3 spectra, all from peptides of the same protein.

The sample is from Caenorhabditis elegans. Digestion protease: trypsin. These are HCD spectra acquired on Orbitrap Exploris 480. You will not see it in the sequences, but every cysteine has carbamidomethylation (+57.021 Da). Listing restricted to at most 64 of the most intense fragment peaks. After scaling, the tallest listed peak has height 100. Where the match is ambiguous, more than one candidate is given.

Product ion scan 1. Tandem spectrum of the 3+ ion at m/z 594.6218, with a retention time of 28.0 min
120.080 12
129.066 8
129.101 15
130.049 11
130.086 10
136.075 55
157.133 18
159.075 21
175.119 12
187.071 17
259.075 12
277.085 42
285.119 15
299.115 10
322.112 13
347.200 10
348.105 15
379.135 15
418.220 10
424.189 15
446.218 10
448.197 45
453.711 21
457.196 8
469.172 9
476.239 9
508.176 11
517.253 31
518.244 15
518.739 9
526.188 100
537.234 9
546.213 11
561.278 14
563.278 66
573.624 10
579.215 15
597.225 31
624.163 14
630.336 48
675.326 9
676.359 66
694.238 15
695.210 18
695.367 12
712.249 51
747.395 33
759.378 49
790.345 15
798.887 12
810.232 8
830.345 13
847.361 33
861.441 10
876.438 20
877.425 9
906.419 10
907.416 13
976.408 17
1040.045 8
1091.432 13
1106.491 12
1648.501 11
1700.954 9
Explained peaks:
| m/z | ion |
|---|---|
| 175.119 | y1 +R |
| 347.200 | y3 +TA |
| 476.239 | y4 +E |
| 563.278 | y5 +S |
| 676.359 | y6 +L |
| 747.395 | y7 +A |
| 876.438 | y8 +E |
| 446.218 | b4 |
| 517.253 | b5 +A |
| 630.336 | b6 +L |
| 759.378 | b7 +E |
| 906.419 | b8 +M[Oxidation] |
| 453.711 | b8++ |
| 1106.491 | b10 +EA |
| 418.220 | a4 |
Proposed peptide: RAM[Oxidation]AALEM[Oxidation]EALSETAR
Confidence: firm, 99%
Other possibilities: nothing close

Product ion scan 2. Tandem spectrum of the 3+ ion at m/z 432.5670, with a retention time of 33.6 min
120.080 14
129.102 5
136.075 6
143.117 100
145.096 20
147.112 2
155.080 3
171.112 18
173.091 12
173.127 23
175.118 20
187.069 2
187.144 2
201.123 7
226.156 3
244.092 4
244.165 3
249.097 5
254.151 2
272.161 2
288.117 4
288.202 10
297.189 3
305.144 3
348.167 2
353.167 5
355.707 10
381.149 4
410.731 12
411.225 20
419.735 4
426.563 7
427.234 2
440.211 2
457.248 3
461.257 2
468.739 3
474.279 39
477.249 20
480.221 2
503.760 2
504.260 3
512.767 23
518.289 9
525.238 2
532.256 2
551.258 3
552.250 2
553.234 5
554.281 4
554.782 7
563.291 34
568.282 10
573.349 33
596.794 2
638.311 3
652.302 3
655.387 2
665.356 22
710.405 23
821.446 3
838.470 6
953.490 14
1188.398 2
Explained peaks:
| m/z | ion |
|---|---|
| 175.118 | y1 +R |
| 288.202 | y2 +L |
| 474.279 | y3 +W |
| 573.349 | y4 +V |
| 710.405 | y5 +H |
| 355.707 | y5++ |
| 838.470 | y6 +Q |
| 419.735 | y6++ |
| 953.490 | y7 +D |
| 477.249 | y7++ |
| 512.767 | y8++ +A |
| 563.291 | y9++ +T |
| 171.112 | b2 +GL |
| 272.161 | b3 +T |
| 457.248 | y3-NH3 |
| 821.446 | y6-NH3 |
| 411.225 | y6-NH3++ |
| 468.739 | y7-NH3++ |
| 503.760 | y8-H2O++ |
| 504.260 | y8-NH3++ |
| 554.281 | y9-H2O++ |
| 554.782 | y9-NH3++ |
| 254.151 | b3-H2O |
| 440.211 | b5-H2O |
| 353.167 | b7-H2O++ |
| 143.117 | a2 |
| 244.165 | a3 |
| 426.563 | precursor-H2O+++ |
| 145.096 | int TA-CO |
| 155.080 | int TA-H2O |
| 173.091 | int TA |
| 187.069 | int AD |
| 244.092 | int DQ |
| 288.117 | int TAD |
| 381.149 | int DQH |
| 480.221 | int DQHV |
Proposed peptide: GLTADQHVWLR
Confidence: firm, 99%
Other possibilities: nothing close

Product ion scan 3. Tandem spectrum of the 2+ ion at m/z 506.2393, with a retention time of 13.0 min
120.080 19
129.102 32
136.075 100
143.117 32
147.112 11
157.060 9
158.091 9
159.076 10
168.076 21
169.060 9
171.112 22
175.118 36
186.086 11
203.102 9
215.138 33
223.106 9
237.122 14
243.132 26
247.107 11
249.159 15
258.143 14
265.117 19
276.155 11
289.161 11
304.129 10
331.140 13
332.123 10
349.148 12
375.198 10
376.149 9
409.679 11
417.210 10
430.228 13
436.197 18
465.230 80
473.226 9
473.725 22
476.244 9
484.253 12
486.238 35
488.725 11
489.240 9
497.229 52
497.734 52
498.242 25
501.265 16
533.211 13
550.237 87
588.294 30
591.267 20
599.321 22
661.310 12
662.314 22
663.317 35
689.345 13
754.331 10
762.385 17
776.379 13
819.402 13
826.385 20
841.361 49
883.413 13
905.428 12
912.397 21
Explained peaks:
| m/z | ion |
|---|---|
| 175.118 | y1 +R |
| 289.161 | y2 +N |
| 436.197 | y3 +M[Oxidation] |
| 550.237 | y4 +N |
| 663.317 | y5 +I |
| 826.385 | y6 +Y |
| 883.413 | y7 +G |
| 186.086 | b2 +QG |
| 349.148 | b3 +Y |
| 486.238 | y4-CH4SO |
| 533.211 | y4-NH3 |
| 599.321 | y5-CH4SO |
| 762.385 | y6-CH4SO |
| 819.402 | y7-CH4SO |
| 168.076 | b2-H2O |
| 169.060 | b2-NH3 |
| 331.140 | b3-H2O |
| 332.123 | b3-NH3 |
| 158.091 | a2 |
| 497.229 | precursor-H2O++ |
| 136.075 | immonium Y |
| 497.734 | precursor-H2O++ isotope |
Proposed peptide: QGYINM[Oxidation]NR
Confidence: firm, 99%
Other possibilities: nothing close

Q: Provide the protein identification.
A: SEC7 domain-containing protein (agef-1, G5EFH7).